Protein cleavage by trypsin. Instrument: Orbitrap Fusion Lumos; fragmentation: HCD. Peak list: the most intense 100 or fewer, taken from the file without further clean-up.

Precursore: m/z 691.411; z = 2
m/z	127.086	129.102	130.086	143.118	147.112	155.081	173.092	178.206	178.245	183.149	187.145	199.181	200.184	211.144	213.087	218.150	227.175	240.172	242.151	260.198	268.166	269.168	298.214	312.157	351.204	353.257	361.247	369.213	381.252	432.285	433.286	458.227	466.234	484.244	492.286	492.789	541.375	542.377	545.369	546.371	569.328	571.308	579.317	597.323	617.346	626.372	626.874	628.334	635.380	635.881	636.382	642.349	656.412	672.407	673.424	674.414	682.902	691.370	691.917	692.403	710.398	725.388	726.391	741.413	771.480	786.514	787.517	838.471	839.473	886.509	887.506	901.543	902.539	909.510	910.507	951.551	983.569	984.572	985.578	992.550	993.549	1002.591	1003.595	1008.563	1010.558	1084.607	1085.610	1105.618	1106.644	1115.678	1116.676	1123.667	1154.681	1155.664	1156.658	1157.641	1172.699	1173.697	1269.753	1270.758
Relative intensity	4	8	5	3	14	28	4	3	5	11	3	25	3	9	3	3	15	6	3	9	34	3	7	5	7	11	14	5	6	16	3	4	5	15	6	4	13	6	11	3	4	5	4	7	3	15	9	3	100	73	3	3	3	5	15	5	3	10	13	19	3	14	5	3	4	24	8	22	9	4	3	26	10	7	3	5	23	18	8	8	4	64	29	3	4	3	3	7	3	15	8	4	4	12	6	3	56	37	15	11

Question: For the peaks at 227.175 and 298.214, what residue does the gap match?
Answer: The interval measures 71.039 and matches alanine (A), residue mass 71.037.

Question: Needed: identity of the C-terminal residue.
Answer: Lysine [K].

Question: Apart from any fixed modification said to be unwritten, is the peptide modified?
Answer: No.

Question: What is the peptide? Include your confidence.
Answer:
1. LIATPDVMPLIAK (99%)

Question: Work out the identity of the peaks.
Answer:
129.102,y1-H2O+
130.086,y1-NH3+
147.112,y1+
199.181,a2+
200.184,a2+ 13C
218.150,y2+
227.175,b2+
298.214,b3+
381.252,b4-H2O+
492.286,y9++
492.789,y9++ 13C
541.375,y5+
542.377,y5+ 13C
569.328,y11-H2O++
672.407,y6+
682.902,p-NH3++
710.398,b7+
771.480,y7+
886.509,y8+
887.506,y8+ 13C
983.569,y9+
984.572,y9+ 13C
985.578,y9+ 13C2
1084.607,y10+
1085.610,y10+ 13C
1155.664,y11+
1156.658,y11+ 13C
Further peaks fit a co-eluting peptide: IPGLTDLQIATLK (2+), giving b2+ 211.144, y2+ 260.198, b3+ 268.166, y3+ 361.247, y4+ 432.285, y5+ 545.369, b6+ 597.323, y6+ 673.424, y7+ 786.514, b8+ 838.471, b9+ 951.551, y9+ 1002.591